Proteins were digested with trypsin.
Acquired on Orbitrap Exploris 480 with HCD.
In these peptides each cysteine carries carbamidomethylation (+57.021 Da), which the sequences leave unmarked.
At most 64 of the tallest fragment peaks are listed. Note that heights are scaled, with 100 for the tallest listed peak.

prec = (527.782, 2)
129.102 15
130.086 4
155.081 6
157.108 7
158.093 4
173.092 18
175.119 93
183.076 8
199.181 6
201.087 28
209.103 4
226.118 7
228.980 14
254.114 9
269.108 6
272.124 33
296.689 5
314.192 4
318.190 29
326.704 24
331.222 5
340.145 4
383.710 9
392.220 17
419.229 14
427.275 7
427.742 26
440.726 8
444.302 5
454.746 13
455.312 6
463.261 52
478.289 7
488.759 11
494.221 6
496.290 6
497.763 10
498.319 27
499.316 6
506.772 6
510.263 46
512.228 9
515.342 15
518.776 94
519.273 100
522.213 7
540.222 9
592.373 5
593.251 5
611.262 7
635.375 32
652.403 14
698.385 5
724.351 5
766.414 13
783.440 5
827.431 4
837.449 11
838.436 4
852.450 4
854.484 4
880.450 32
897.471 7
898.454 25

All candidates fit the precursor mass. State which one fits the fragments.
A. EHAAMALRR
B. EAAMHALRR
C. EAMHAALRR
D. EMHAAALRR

The answer is B. The matched b and y ions number 10 for A, 18 for B, 13 for C and 10 for D.

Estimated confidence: 99%
Annotation:
* 519.273 = parent-NH3++
* 518.776 = parent-H2O++
* 175.119 = y1
* 463.261 = y8++
* 272.124 = b3
* 635.375 = y5-NH3
* 880.450 = b8
* 318.190 = y5-NH3++
* 201.087 = b2
* 498.319 = y4-NH3
* 427.742 = y7++
* 326.704 = y5++
* 173.092 = a2
* 392.220 = y6++
* 515.342 = y4
* 652.403 = y5
* 419.229 = y7-NH3++
* 766.414 = y6-NH3
* 454.746 = y8-NH3++
* 837.449 = y7-NH3
* 383.710 = y6-NH3++
* 254.114 = b3-H2O
* 540.222 = b5
* 512.228 = a5
* 440.726 = b8++
* 183.076 = b2-H2O
* 427.275 = y3-NH3
* 522.213 = b5-H2O
* 157.108 = y1-H2O
* 611.262 = b6
* 478.289 = int. HALR
* 269.108 = int. MH
* 444.302 = y3
* 331.222 = y2
* 593.251 = b6-H2O
* 783.440 = y6
* 724.351 = b7
* 314.192 = y2-NH3
* 209.103 = int. HA
* 852.450 = a8
* 158.093 = y1-NH3
* 340.145 = int. AMH
* 854.484 = y7